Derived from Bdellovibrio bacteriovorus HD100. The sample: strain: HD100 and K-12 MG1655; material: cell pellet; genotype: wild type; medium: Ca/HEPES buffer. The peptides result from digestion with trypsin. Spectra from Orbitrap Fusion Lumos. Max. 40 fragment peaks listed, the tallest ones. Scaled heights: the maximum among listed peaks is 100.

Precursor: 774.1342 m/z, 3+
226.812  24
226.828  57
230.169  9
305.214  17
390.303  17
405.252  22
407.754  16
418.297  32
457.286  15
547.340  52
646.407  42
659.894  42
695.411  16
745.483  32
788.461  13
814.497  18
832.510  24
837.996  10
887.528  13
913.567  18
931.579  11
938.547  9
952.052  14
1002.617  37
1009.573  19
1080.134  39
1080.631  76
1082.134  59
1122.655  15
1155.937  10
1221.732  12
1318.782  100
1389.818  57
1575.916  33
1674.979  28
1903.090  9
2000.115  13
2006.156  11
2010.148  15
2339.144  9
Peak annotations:
| m/z | ion |
|---|---|
| 405.252 | y4++ |
| 938.547 | y5 +E |
| 1009.573 | y6 +A |
| 1122.655 | y7 +L |
| 1221.732 | y8 +V |
| 1318.782 | y9 +P |
| 659.894 | y9++ |
| 1389.818 | y10 +A |
| 695.411 | y10++ |
| 1575.916 | y12 +SV |
| 788.461 | y12++ |
| 1674.979 | y13 +V |
| 837.996 | y13++ |
| 887.528 | y14++ +V |
| 1903.090 | y15 +E |
| 952.052 | y15++ |
| 418.297 | b1 +(+304.21)-I |
| 547.340 | b2 +E |
| 646.407 | b3 +V |
| 745.483 | b4 +V |
| 832.510 | b5 +S |
| 931.579 | b6 +V |
| 1002.617 | b7 +A |
| 814.497 | b5-H2O |
| 913.567 | b6-H2O |
| 390.303 | a1 |
| 305.214 | tag ion |
Peptide: (+304.21)-IEVVSVAPVLAEAMK(+304.21)R
Posterior probability: 99%
Also possible: n/a
Modified residues: a TMTpro tag on the N-terminus and a TMTpro tag on K15 | Molecular formula: C92[13C]14H184N22[15N]4O28S | Precursor mass error: -1.6 ppm | Share of listed intensity explained: 67% | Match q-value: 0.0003 | Order not fixed by the main ion series: A13-R16